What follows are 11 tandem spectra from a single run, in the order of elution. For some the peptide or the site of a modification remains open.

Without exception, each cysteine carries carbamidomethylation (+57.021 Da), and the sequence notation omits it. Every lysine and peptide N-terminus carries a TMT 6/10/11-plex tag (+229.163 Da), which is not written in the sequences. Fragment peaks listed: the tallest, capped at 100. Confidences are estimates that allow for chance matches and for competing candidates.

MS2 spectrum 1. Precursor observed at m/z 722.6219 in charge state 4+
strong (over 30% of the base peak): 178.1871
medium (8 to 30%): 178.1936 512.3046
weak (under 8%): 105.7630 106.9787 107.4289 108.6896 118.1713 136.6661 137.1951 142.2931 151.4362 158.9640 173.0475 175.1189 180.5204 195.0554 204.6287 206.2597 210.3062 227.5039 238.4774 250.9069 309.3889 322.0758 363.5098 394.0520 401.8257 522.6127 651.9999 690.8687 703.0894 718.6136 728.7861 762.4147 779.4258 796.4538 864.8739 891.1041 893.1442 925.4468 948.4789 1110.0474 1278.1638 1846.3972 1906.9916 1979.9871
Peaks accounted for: none made
Likeliest peptide: no peptide assigned
Precursor neutral mass: 2886.458 Da

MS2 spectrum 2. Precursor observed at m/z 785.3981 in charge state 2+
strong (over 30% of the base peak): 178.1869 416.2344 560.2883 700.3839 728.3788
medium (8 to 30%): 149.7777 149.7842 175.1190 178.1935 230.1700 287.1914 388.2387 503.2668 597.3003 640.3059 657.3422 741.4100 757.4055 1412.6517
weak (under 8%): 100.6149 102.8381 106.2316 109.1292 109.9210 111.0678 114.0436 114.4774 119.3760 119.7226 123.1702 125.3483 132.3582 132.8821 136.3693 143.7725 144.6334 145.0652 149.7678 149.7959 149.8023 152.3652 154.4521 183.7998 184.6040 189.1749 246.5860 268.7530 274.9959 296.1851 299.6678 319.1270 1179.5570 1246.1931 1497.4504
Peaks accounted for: none made
Likeliest peptide: no confident match
Precursor neutral mass: 1568.782 Da

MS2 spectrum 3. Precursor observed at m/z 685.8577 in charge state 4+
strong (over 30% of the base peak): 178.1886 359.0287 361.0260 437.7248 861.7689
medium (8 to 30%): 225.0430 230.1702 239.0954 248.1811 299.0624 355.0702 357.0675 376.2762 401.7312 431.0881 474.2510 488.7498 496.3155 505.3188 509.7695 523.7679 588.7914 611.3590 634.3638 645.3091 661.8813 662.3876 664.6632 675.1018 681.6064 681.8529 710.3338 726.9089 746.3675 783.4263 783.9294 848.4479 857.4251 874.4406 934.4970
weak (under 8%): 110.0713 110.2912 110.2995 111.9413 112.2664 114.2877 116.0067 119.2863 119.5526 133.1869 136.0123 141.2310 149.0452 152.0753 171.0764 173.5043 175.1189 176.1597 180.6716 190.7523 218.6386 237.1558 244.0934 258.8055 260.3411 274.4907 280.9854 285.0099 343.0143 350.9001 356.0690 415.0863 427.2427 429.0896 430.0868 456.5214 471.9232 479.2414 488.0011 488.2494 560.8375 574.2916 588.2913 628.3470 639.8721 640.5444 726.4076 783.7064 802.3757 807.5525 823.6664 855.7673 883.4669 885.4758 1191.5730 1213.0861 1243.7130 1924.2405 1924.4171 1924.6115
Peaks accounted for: 376.28 = y1 +K, 505.32 = y2 +E, 634.36 = y3 +E, 496.32 = y4++ +K, 560.84 = y5++ +E, 611.36 = y6++ +T, 661.88 = y7++ +T, 726.41 = y8++ +E, 783.43 = y9++ +N, 883.47 = y11++ +AE, 874.44 = b5, 437.72 = b5++, 488.25 = b6++ +T, 523.77 = b7++ +A, 588.29 = b8++ +E, 645.31 = b9++ +N, 628.35 = b3-NH3, 857.43 = b5-NH3, 479.24 = b6-H2O++, 802.38 = b12-NH3++, 681.61 = prec-NH3++++, 230.17 = whole tag, 662.39 = y7++ isotope, 681.85 = prec-NH3++++ isotope, 726.91 = y8++ isotope, 783.93 = y9++ isotope
Likeliest peptide: RMQNDTAENETTEKEEK (prob. 99%)
Precursor neutral mass: 2739.402 Da; Residues whose order the peaks leave open: R1-D5

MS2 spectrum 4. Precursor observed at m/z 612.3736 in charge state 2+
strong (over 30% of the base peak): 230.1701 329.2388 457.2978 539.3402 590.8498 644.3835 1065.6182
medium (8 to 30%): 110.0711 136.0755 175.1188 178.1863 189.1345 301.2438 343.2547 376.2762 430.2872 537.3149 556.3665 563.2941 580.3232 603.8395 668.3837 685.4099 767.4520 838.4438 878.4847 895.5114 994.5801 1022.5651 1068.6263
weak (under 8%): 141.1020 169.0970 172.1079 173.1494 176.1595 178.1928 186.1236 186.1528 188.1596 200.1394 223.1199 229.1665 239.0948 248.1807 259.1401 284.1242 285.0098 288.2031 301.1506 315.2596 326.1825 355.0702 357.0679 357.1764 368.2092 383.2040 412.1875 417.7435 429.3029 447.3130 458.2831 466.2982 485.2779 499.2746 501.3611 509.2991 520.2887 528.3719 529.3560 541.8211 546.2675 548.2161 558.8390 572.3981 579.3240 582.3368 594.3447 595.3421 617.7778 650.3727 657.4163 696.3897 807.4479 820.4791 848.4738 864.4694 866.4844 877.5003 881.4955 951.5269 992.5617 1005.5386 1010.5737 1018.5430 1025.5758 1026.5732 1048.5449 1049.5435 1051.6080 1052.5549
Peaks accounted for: none made
Likeliest peptide: unassigned
Precursor neutral mass: 1222.733 Da

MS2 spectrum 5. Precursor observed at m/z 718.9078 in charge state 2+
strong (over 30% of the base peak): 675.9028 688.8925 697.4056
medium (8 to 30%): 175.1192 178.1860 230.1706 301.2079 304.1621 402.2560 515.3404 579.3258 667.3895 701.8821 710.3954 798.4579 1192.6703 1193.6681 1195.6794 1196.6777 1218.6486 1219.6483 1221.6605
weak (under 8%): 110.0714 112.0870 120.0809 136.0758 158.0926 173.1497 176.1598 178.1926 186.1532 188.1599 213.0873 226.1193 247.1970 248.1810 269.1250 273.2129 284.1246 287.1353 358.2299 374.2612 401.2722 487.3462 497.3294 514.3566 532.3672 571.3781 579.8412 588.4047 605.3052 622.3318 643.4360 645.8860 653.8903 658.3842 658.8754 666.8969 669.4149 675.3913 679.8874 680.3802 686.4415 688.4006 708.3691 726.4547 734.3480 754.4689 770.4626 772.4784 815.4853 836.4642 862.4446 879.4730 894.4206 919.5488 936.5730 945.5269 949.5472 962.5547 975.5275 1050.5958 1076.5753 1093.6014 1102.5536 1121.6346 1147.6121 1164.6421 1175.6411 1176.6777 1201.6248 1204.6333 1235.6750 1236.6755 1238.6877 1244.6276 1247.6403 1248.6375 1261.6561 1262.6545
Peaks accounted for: none made
Likeliest peptide: unknown
Precursor neutral mass: 1435.801 Da

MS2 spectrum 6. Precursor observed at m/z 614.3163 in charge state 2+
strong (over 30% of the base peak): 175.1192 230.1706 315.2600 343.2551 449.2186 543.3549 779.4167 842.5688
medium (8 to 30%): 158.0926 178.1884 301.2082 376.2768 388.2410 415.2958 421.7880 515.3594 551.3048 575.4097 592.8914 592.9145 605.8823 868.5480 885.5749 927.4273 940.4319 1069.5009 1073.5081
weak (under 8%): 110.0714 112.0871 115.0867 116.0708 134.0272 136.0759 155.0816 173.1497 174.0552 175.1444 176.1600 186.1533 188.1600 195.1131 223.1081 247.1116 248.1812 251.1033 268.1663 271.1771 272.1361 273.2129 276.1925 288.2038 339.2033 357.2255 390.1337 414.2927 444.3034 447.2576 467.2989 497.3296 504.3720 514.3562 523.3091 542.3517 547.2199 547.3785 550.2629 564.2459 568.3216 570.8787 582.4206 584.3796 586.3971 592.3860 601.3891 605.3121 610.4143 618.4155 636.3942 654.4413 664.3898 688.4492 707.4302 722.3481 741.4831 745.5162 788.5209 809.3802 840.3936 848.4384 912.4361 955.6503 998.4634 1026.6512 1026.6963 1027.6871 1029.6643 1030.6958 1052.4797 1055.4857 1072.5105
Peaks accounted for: none made
Likeliest peptide: no peptide assigned
Precursor neutral mass: 1226.618 Da

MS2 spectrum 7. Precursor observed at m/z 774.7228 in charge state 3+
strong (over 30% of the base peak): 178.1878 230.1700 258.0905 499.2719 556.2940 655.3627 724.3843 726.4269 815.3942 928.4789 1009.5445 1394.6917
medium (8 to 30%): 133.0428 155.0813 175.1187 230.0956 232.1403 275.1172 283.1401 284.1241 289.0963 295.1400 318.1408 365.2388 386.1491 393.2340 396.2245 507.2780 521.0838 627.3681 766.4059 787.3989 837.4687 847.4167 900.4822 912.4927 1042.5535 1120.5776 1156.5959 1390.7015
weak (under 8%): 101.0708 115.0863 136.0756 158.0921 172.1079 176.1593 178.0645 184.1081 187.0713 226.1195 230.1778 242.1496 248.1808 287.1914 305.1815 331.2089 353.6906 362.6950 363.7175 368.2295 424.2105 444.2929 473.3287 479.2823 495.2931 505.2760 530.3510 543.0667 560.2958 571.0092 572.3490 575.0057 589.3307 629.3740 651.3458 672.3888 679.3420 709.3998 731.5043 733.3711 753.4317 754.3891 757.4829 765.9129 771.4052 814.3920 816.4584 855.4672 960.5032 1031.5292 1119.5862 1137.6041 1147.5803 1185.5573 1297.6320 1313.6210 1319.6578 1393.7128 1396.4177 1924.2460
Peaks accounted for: 175.12 = y1 +R, 232.14 = y2 +G, 331.21 = y3 +V, 444.29 = y4 +L, 572.35 = y5 +Q, 629.37 = y6 +G, 726.43 = y7 +P, 363.72 = y7++, 855.47 = y8 +E, 912.49 = y9 +G, 1009.54 = y10 +P, 505.28 = y10++, 1137.60 = y11 +Q, 1297.63 = y12 +C, 1394.69 = y13 +P, 754.39 = y14++ +I, 287.19 = b1 +G, 499.27 = b3 +PD, 556.29 = b4 +G, 655.36 = b5 +V, 815.39 = b6 +C, 928.48 = b7 +I, 1185.56 = b9 +PC, 1313.62 = b10 +Q, 158.09 = y1-NH3, 709.40 = y7-NH3, 1119.59 = y11-H2O, 1120.58 = y11-NH3, 560.30 = y11-H2O++, 627.37 = a5, 787.40 = a6, 900.48 = a7, 155.08 = int(PG), 187.07 = int(GE), 226.12 = int(QP), 230.10 = int(PC-CO), 242.15 = int(QL), 258.09 = int(PC), 283.14 = int(QPG), 284.12 = int(PGE), 289.10 = int(CQ), 386.15 = int(PCQ), 396.22 = int(PGQL), 495.29 = int(PGQLV), 101.07 = immonium Q, 133.04 = immonium C(cam), 230.17 = whole tag
Likeliest peptide: GPDGVCIPCQPGEPGQLVGR (prob. 99%)
Precursor neutral mass: 2321.147 Da; Residues whose order the peaks leave open: P2-D3
Likely co-fragmented peptide: YNPENLATLER, charge 2, m/z 774.92; its peaks: 507.28 = b2, 589.33 = y5, 733.37 = b4, 816.46 = y7, 847.42 = b5, 960.50 = b6, 1042.55 = y9, 1156.60 = y10

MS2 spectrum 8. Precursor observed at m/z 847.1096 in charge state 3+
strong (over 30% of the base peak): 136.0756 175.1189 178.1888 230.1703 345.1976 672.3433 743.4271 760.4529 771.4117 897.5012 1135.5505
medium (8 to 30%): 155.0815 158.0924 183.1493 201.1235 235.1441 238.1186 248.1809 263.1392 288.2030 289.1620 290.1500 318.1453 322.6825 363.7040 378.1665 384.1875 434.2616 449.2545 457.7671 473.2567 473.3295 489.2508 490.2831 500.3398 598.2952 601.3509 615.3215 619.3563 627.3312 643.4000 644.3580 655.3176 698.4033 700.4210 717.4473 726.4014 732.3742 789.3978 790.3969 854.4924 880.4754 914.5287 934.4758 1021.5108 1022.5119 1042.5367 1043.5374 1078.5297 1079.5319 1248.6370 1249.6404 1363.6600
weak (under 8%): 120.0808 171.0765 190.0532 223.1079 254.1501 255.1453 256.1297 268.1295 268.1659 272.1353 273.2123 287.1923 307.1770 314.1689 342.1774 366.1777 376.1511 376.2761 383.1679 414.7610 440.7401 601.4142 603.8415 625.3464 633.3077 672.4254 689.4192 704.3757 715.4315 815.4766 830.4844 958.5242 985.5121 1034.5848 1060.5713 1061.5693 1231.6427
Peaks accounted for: none made
Likeliest peptide: unknown
Precursor neutral mass: 2538.307 Da

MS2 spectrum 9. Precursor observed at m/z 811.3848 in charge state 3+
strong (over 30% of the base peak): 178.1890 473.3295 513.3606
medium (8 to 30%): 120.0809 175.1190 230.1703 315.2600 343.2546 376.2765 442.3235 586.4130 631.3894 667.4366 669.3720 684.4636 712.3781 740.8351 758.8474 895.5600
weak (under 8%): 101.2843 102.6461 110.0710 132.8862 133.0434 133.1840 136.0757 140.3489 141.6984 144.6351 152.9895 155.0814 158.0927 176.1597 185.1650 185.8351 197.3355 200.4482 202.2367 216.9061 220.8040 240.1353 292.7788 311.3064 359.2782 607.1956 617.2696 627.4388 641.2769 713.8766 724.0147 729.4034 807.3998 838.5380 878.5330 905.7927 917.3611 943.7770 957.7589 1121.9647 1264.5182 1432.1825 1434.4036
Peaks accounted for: none made
Likeliest peptide: unknown
Precursor neutral mass: 2431.133 Da

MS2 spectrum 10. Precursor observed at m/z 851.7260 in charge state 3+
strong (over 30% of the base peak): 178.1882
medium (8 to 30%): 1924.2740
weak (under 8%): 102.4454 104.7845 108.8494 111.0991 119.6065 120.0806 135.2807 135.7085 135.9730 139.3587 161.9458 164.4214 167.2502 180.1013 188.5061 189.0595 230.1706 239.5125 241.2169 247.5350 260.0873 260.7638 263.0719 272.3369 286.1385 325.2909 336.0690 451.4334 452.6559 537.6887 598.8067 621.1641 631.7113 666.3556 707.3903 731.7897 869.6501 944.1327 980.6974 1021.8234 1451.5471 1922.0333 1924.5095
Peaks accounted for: none made
Likeliest peptide: unassigned
Precursor neutral mass: 2552.156 Da

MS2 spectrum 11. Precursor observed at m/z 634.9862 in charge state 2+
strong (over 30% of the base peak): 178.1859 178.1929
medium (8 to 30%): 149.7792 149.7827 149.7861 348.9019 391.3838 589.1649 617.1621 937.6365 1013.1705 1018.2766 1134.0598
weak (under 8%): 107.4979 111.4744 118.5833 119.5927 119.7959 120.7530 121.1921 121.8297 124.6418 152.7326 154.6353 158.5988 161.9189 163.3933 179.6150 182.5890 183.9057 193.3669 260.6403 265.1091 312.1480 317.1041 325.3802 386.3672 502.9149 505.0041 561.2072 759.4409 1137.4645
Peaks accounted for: none made
Likeliest peptide: no reliable match
Precursor neutral mass: 1267.958 Da

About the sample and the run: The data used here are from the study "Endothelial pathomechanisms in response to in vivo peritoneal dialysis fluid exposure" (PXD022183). Species: Homo sapiens. The enzyme used for digestion was trypsin. Measured on Q Exactive (HCD).